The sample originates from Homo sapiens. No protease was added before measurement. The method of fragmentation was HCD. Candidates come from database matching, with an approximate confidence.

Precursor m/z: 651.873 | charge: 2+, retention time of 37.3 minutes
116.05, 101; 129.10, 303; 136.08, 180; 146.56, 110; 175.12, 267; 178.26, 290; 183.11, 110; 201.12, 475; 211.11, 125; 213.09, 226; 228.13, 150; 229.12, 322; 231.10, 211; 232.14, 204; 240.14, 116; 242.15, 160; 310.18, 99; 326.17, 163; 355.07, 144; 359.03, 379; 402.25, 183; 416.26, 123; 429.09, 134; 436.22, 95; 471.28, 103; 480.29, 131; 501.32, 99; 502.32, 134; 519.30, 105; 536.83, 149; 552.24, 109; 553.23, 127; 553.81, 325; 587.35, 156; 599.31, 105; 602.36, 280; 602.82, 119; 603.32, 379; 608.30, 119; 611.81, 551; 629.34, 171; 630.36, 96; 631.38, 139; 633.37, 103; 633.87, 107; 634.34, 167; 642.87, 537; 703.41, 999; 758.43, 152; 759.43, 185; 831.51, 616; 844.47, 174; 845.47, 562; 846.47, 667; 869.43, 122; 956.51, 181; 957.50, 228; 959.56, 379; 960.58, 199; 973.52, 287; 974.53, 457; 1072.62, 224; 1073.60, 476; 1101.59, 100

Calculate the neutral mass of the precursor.
1301.731 Da, found by subtracting 1.00728 from the m/z and multiplying the difference by 2.

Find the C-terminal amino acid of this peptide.
It is arginine (R).

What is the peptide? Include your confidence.
ETLQKTSVLQR (confident)

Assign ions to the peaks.
703.41,y6
831.51,y7
642.87,p-18(2+)
959.56,y8
602.36,y5
175.12,y1
213.09,b2-18
231.10,b2
326.17,b3-18
587.35,y10(2+)
536.83,y9(2+)
480.29,y8(2+)
416.26,y3
471.28,y8-18(2+)

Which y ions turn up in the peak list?
y1, y3, y5, y6, y7, y8, y9 and y10.

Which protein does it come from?
Probable ATP-dependent RNA helicase DHX34 (DHX34, Q14147), residues 1107 to 1117.

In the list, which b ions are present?
b2.